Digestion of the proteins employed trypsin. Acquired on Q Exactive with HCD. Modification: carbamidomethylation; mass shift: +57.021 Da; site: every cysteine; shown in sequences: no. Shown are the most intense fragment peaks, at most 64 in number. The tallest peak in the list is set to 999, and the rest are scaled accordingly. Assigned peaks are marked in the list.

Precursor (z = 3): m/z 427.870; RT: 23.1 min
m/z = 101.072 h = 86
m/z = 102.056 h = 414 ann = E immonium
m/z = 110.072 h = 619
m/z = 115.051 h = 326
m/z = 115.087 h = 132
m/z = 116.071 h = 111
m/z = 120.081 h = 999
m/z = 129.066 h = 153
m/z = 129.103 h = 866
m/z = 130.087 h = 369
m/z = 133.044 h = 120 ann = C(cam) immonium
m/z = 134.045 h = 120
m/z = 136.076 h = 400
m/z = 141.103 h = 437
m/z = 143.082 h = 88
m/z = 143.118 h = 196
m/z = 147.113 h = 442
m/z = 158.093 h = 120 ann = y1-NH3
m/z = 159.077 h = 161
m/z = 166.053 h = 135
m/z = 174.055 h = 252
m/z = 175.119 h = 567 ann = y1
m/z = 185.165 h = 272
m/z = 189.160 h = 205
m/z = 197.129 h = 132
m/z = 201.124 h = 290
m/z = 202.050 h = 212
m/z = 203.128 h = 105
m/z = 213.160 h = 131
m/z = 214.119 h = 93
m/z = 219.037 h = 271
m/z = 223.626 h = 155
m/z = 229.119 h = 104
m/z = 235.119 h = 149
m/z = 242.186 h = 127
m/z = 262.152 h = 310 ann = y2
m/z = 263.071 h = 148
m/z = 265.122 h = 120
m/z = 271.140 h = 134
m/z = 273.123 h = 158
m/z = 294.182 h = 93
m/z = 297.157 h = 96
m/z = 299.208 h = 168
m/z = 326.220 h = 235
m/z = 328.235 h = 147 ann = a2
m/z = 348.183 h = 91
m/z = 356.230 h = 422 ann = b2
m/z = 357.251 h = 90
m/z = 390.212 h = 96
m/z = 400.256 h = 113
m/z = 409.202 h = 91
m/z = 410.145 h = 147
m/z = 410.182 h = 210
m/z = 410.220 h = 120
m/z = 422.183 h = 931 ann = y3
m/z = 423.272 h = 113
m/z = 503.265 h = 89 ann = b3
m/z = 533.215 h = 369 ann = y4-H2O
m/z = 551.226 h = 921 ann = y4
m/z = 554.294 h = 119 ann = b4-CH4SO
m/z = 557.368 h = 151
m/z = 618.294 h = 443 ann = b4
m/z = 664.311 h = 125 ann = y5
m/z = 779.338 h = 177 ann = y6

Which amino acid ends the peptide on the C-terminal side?
Arginine, R.

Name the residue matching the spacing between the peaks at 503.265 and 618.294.
The step is 115.029; aspartate (D) has residue mass 115.027 and matches it.

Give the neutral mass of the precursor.
In daltons, 1280.588, from (m/z − 1.00728) × 3.

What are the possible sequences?
1) K[GG]LM[Oxidation]DLECSR [99%]

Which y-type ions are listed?
y1, y2, y3, y4, y5 and y6.

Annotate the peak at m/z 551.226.
Identity of m/z 551.226: y4 - the last 4 residues (ECSR), charge 1+.

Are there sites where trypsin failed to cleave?
None were missed.

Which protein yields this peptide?
Exocyst complex component 3 (EXOC3, O60645), residues 144 to 152.